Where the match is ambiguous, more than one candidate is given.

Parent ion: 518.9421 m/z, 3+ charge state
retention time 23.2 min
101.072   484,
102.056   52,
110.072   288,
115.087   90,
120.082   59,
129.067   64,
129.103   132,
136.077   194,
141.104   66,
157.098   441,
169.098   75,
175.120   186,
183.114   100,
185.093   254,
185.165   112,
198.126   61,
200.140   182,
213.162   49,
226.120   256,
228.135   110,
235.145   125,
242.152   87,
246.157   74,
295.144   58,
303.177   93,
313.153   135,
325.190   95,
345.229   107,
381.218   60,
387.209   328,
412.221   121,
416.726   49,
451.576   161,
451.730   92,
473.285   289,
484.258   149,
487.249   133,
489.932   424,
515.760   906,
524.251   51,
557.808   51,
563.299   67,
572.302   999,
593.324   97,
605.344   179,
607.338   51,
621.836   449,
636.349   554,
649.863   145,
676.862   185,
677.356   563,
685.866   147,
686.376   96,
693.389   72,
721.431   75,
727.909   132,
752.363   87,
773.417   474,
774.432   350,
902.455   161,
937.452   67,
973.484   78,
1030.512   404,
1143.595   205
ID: SPQVLGAEHYQVAR (high)
Chemical formula: C68H107N21O21
Mass error: +6.1 ppm
Explained intensity: 75%
Measured neutral mass: 1553.804 Da
Peptide ends: one end was not made by the enzyme
Residues whose order the peaks leave open: none
Annotation: 101.072 (imm Q), 102.056 (imm E), 110.072 (imm H), 129.067 (int(GA)), 136.077 (imm Y), 157.098 (a2), 175.120 (y1), 185.093 (b2), 185.165 (int(VL-CO)), 198.126 (int(PQ-CO)), 200.140 (int(QV-CO)), 213.162 (int(VL)), 226.120 (int(PQ)), 228.135 (int(QV)), 242.152 (int(LGA)), 246.157 (y2), 295.144 (b3-H2O), 313.153 (b3), 325.190 (int(PQV)), 345.229 (y3), 387.209 (y6^2+), 412.221 (b4), 451.730 (y7^2+), 473.285 (y4), 487.249 (y8^2+), 489.932 (y13^3+), 515.760 (y9^2+), 563.299 (y10-H2O^2+), 572.302 (y10^2+), 621.836 (y11^2+), 636.349 (y5), 676.862 (y12-H2O^2+), 677.356 (y12-NH3^2+), 685.866 (y12^2+), 902.455 (y7), 973.484 (y8), 1030.512 (y9), 1143.595 (y10)

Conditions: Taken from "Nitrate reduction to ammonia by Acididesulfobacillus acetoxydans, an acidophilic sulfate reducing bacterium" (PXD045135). This sample is of Acididesulfobacillus acetoxydans origin. Sample details: strain: DSM 29876; material: cells; medium: anoxic basal medium with glycerol and yeast extract; time: mid-exponential phase; treatment: nitrate as electron acceptor (20 mM nitrate). Proteolysis was carried out with trypsin. Peptides were fragmented with HCD and the spectra were recorded on Orbitrap Exploris 480.